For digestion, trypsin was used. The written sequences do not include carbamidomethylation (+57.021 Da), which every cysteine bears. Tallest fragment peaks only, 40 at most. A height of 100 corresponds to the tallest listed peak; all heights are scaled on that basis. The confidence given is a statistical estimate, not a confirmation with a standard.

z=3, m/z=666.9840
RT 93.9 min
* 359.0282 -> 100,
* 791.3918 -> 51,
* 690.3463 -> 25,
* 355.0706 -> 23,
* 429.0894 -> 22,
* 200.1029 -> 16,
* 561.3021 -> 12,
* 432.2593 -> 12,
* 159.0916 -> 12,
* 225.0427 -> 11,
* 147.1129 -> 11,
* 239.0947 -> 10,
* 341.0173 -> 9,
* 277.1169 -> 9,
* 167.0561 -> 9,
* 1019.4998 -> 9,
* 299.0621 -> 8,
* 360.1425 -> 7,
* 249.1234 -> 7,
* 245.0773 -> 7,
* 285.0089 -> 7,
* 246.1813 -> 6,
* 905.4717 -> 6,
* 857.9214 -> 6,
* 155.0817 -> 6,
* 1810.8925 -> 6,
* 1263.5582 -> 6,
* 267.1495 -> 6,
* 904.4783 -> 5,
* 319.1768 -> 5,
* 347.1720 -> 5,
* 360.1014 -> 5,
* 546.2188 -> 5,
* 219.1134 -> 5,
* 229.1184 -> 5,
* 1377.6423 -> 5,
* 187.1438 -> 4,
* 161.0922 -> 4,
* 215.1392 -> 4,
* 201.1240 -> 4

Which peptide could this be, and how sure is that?
GAAFFELDEDLTEEWVK
Probability correct: 0.99

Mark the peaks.
147.1129 y1
246.1813 y2
432.2593 y3
561.3021 y4
690.3463 y5
791.3918 y6
904.4783 y7
1019.4998 y8
200.1029 b3
347.1720 b4
319.1768 a4
360.1014 int. DED
360.1425 int. TEE
546.2188 int. TEEW
159.0916 immonium W

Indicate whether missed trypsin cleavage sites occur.
There are none.

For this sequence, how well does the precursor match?
The computed m/z is 666.9826; the error is therefore +2.2 ppm.

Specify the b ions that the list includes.
b3 and b4.

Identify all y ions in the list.
y1, y2, y3, y4, y5, y6, y7 and y8.